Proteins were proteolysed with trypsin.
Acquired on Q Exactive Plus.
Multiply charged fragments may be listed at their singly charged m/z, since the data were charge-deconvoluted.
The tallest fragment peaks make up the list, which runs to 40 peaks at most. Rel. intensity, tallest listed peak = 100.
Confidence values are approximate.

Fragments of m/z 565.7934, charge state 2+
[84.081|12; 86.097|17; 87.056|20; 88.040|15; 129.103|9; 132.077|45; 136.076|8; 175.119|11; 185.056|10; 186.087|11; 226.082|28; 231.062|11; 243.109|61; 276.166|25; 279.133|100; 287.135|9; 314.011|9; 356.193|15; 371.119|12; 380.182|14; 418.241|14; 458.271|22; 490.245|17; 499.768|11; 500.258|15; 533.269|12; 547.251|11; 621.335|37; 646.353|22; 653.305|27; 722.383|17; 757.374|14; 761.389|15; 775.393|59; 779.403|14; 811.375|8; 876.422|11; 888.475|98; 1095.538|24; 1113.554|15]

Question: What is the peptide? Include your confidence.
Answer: NQLELDRDK
Certainty: very high

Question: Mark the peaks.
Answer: 418.241: y3, 533.269: y4, 646.353: y5, 775.393: y6, 888.475: y7, 243.109: b2, 356.193: b3, 129.103: y1-H2O, 499.768: y8-H2O^2+, 500.258: y8-NH3^2+, 226.082: b2-NH3, 87.056: a1, 84.081: imm(K-NH3), 86.097: imm(L/I), 88.040: imm(D)

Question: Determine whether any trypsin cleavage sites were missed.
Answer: Yes: after R7 (1 in all).